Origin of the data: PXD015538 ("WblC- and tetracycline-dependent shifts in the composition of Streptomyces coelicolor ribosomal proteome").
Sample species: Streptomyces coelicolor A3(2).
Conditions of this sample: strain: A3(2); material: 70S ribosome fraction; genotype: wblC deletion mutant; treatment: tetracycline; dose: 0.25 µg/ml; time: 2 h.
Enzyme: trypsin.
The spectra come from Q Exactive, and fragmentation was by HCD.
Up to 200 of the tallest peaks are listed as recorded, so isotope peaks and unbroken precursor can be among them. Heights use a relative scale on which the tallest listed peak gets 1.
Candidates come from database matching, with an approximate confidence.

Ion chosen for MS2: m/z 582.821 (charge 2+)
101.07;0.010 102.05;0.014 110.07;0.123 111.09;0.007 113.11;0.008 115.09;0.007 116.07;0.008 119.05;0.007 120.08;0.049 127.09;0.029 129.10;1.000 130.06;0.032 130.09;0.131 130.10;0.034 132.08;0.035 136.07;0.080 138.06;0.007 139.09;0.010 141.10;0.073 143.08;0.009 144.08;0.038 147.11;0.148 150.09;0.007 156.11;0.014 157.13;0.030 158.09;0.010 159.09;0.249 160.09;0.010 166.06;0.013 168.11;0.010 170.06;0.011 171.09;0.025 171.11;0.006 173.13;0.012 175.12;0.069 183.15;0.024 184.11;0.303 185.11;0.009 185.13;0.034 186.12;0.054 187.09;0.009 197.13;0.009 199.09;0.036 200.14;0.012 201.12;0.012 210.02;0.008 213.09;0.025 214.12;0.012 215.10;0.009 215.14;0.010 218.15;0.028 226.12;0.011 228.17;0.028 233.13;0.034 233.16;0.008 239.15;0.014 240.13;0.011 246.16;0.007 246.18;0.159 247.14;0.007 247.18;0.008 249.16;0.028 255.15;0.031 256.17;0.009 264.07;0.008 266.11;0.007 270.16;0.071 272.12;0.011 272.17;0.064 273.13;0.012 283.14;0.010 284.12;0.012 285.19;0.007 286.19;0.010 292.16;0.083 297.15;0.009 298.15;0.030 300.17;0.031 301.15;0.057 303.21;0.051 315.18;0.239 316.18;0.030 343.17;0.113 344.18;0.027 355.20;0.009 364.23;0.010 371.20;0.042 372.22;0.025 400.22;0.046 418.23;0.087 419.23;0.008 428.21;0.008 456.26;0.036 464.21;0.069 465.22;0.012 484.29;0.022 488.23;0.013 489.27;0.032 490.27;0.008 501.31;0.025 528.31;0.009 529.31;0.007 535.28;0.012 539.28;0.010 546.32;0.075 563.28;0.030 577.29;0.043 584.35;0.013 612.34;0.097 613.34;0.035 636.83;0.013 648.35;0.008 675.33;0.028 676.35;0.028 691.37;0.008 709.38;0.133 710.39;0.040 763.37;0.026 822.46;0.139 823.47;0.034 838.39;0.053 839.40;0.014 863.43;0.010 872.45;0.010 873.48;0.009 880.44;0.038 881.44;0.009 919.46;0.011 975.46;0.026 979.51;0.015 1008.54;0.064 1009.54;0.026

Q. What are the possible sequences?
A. [Carbamidomethyl]-VWIYKGDVK, probability 0.90

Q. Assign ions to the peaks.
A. 129.10 -> a1+ | 130.09 -> y1-NH3+ | 130.10 -> a1+ isotope | 136.07 -> imm Y | 147.11 -> y1+ | 159.09 -> imm W | 160.09 -> imm W isotope | 186.12 -> internal KG | 215.10 -> internal DV | 228.17 -> y2-H2O+ | 246.18 -> y2+ | 247.18 -> y2+ isotope | 272.12 -> internal GDV | 272.17 -> internal WI-CO | 292.16 -> internal YK | 300.17 -> internal WI | 301.15 -> internal KGD | 315.18 -> a2+ | 316.18 -> a2+ isotope | 343.17 -> b2+ | 344.18 -> b2+ isotope | 355.20 -> y6++ | 400.22 -> y4-H2O+ | 418.23 -> y4+ | 419.23 -> y4+ isotope | 456.26 -> b3+ | 464.21 -> internal YKGD | 465.22 -> internal YKGD isotope | 528.31 -> y5-H2O+ | 546.32 -> y5+ | 691.37 -> y6-H2O+ | 709.38 -> y6+ | 710.39 -> y6+ isotope | 822.46 -> y7+ | 823.47 -> y7+ isotope | 919.46 -> b7+ | 1008.54 -> y8+ | 1009.54 -> y8+ isotope

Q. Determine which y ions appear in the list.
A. y1, y2, y4, y5, y6, y7 and y8.

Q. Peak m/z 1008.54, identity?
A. m/z 1008.54 is y8+: the last 8 residues (WIYKGDVK), charge 1+.

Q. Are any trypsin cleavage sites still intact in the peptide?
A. The enzyme failed to cut after K5, giving a count of 1.